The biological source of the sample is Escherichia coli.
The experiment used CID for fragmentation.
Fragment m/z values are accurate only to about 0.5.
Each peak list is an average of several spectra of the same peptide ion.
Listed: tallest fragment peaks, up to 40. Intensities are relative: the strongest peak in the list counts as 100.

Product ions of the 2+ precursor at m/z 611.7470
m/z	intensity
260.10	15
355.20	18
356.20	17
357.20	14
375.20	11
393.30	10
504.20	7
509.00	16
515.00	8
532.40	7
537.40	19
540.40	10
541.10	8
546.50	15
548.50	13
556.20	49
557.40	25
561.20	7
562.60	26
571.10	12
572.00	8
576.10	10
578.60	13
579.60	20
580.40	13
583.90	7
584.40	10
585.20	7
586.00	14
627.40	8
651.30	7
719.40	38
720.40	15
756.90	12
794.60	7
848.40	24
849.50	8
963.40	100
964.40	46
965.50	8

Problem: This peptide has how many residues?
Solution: The peptide is 9 residues long.

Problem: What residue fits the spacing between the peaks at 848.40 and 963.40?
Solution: The spacing of 115.00 matches aspartate (D), whose residue mass is 115.03.

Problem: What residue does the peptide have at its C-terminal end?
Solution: Arginine, symbol R.

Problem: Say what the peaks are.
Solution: 393.30 [y3]; 556.20 [y4]; 719.40 [y5]; 848.40 [y6]; 963.40 [y7]; 546.50 [y8²⁺]; 260.10 [b2]; 375.20 [b3]; 504.20 [b4]; 537.40 [y8-H2O²⁺]; 720.40 [y5 isotope]; 849.50 [y6 isotope]; 964.40 [y7 isotope]

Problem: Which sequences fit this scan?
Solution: MQDEYYM(ox)AR [0.99]

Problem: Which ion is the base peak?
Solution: What appears at m/z 963.40 is y7, namely the last 7 residues (DEYYMAR), charge 1+.

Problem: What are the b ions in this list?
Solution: b2, b3 and b4.

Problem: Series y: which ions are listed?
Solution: y3, y4, y5, y6, y7 and y8.

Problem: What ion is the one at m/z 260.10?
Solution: That peak, m/z 260.10, is b2: the first 2 residues (MQ), charge 1+.